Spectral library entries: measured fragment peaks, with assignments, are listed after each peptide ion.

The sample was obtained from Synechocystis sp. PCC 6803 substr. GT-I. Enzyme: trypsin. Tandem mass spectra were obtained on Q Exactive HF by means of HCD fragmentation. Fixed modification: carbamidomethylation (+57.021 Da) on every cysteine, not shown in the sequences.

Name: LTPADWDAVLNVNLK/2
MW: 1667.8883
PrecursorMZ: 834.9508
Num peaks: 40
141.1023 32 int PA-CO
142.1227 10
147.1128 13 y1
169.0973 40 int PA
187.1442 27 a2
201.1236 13
215.1393 19 b2
246.1562 14
260.1969 10 y2
284.1242 86 int PAD
357.2137 7 y3-NH3
374.2399 27 y3
442.2083 21
470.2042 16 int PADW
473.3085 15 y4
567.2200 9
585.2307 40 int PADWD
587.3513 34 y5
656.2676 17 int PADWDA
691.3168 7
692.3176 7
700.4353 57 y6
718.8813 7 y13-H2O++
719.8270 7
720.3325 11
727.8857 100 y13++
755.3361 18
778.4098 8 y14++
799.5035 36 y7
868.4204 10
870.5409 51 y8
878.3989 10
949.4360 11
982.4644 7
985.5681 62 y9
1153.5178 11
1171.6473 41 y10
1286.6752 51 y11
1357.7124 25 y12
1454.7654 28 y13
Match probability: 0.99

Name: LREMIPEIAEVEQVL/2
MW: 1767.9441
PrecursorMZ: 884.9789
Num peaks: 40
136.0758 30
201.0873 13 int AE
227.1024 17 int PE
228.1340 21 int QV
229.1184 20 int EV
231.1701 13 y2
240.0980 19 int EQ-H2O
258.1087 19 int EQ
299.1716 14
311.1711 15
339.1665 43 int VEQ-H2O
341.2191 11 y3-H2O
357.1768 22 int VEQ
410.2395 19
438.2350 36
486.2936 12
491.7727 18 b8++
501.2831 23
527.2924 30 b9++
540.2667 18 int PEIAE
591.8128 45 b10++
615.3655 19 a5
639.3336 9 int PEIAEV
641.3469 23 b11++
643.3600 100 b5
697.3661 10
768.3802 11
869.4555 33 b7
896.4351 14
936.3976 15
951.9125 15
982.5402 43 b8
987.4603 28
1053.5740 34 b9
1088.5050 15
1182.6210 79 b10
1281.6914 33 b11
1330.6238 10
1410.7296 46 b12
1538.7891 22 b13
Match probability: 0.99

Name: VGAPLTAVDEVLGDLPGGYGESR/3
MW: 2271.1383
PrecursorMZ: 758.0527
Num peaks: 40
157.0973 1 b2
183.1128 1
228.1342 1 b3
245.0768 3 int DE
262.1514 7 y2
286.1400 10 int AVD
312.1914 1 int PLT
344.1459 4 int VDE
375.1673 2 int PGGY
411.6908 40 y8++
438.2722 2 b5
448.2156 5 y4
450.2719 1
455.0959 4
482.2978 2 int PLTAV
521.3084 2 b6-H2O
539.3184 3 b6
597.3254 1 int PLTAVD
598.3306 2
606.8319 1
610.3550 6 b7
629.2772 1
668.2998 5 y6
709.4255 7 b8
725.3210 17 y7
805.3536 1 y8-NH3
822.3744 100 y8
824.4483 2 b9
825.4389 7
933.4196 1
935.4637 7 y9
953.4940 13 b10
1034.5531 3 b11-H2O
1050.4856 4 y10
1052.5658 12 b11
1107.5065 15 y11
1110.5671 4
1165.6481 1 b12
1220.5911 3 y12
1337.6951 10 b14
Match probability: 0.99

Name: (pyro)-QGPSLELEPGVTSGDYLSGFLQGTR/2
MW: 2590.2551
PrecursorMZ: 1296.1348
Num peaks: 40
243.1338 5 int LE
266.1134 3 b3
325.1505 4 a4
333.1879 8 y3
335.1348 18 b4-H2O
353.1454 12 b4
420.2239 16
427.2186 3 int PSLE
438.2345 8 a5
448.2189 39 b5-H2O
461.2463 6 y4
466.2296 19 b5
574.3306 7 y5
577.2617 5 b6-H2O
595.2720 42 b6
614.2780 3
669.3456 5 int PSLELE
708.3566 14 b7
778.4199 8 y7
837.3987 8 b8
865.4523 13 y8
877.9390 17 y17++
890.4262 3
978.5380 4 y9
1141.6001 12 y10
1231.6315 4
1232.6326 5
1292.5426 3
1292.7990 4
1297.7965 4
1313.6505 7 y12
1400.6813 11 y13
1501.7289 26 y14
1657.8191 3 y16
1736.8634 4 y17-H2O
1737.8600 5 y17-H2O isotope
1754.8730 100 y17
1883.9144 11 y18
1997.0012 5 y19
2126.0388 3 y20
Match probability: 0.99